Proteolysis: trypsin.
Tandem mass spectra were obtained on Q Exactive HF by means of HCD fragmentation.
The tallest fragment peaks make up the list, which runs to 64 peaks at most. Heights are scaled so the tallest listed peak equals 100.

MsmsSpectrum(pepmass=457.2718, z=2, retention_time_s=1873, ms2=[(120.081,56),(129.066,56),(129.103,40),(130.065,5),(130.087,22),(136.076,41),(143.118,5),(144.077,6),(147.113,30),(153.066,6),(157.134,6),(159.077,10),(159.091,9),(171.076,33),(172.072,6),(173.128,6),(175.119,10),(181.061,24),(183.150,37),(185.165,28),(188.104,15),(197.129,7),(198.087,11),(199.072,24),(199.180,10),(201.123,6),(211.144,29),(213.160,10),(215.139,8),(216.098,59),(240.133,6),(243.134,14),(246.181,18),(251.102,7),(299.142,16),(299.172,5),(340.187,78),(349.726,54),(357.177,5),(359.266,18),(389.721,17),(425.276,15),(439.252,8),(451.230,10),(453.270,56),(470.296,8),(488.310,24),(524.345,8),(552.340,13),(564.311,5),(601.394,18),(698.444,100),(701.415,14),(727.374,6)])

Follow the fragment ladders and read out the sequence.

The uncharged mass of the precursor at m/z 457.2718 (2+) is 912.529 Da.

Starting from water plus a proton (19.018), the y series reads from the C-terminus:
y1 147.113: +128.095 = K
y2 246.181: +99.068 = V
y3 359.266: +113.085 = L/I
y4 488.310: +129.044 = E
y5 601.394: +113.084 = L/I
y6 698.444: +97.050 = P
Delta mass, final y ion to intact peptide (MH+): 215.09 = a gap consistent with N + T, or Q + S

Result: [215.09 Da]PLELVK, incomplete where a mass is shown. Leu and Ile weigh the same, so both are written L.

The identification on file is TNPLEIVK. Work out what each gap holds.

The gap of 215.09 is TN, calculated 215.091.
The whole peptide comes to 912.528 Da, against 912.529 measured.

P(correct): 0.99
Assigned peaks: 129.10 is y1-H2O, 130.09 is y1-NH3, 147.11 is y1, 188.10 is a2, 198.09 is b2-H2O, 199.07 is b2-NH3, 216.10 is b2, 246.18 is y2, 340.19 is PLE internal, 349.73 is y6 2+, 359.27 is y3, 453.27 is PLEI internal, 470.30 is y4-H2O, 488.31 is y4, 552.34 is PLEIV internal, 601.39 is y5, 698.44 is y6